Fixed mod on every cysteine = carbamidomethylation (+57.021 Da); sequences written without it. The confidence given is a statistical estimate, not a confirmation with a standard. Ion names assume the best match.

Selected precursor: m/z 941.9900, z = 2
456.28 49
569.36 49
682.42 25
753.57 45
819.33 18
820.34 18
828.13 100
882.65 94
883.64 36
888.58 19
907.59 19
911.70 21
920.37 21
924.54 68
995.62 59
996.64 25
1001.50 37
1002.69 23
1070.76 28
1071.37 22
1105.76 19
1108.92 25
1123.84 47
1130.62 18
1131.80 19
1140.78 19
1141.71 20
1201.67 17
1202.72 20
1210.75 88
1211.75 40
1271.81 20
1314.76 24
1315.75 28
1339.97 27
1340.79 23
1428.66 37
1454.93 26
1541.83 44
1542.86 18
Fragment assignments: 456.28 = y4, 569.36 = y5 +L, 682.42 = y6 +L, 753.57 = y7 +A, 882.65 = y8 +E, 995.62 = y9 +I, 1123.84 = y10 +Q, 1210.75 = y11 +S, 1339.97 = y12 +E, 1454.93 = y13 +D, 1541.83 = y14 +S, 828.13 = y15++ +I, 888.58 = b8, 1001.50 = b9 +I, 1130.62 = b10 +E, 1201.67 = b11 +A, 1314.76 = b12 +L, 1105.76 = y10-H2O, 883.64 = y8 13C, 996.64 = y9 13C, 1002.69 = b9 13C, 1211.75 = y11 13C, 1340.79 = y12 13C, 1542.86 = y14 13C
Rank 1: VEISDESQIEALLTAEK[+8.0142]
Probability: 50%
Lower-ranked matches: VEISDESQLEALLTAEK[+8.0142], 50%
Precursor neutral mass: 1881.965 Da

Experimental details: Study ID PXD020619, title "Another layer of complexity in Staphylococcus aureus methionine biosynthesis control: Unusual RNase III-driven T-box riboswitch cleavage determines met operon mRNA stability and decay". The sample was sourced from Staphylococcus aureus subsp. aureus str. Newman. The sample: strain: Newman; material: cells; medium: chemically defined medium without methionine; treatment: methionine addition after methionine deprivation; dose: 10 mM methionine. Digested with trypsin. MS2 resolution: low (0.5 m/z tolerance).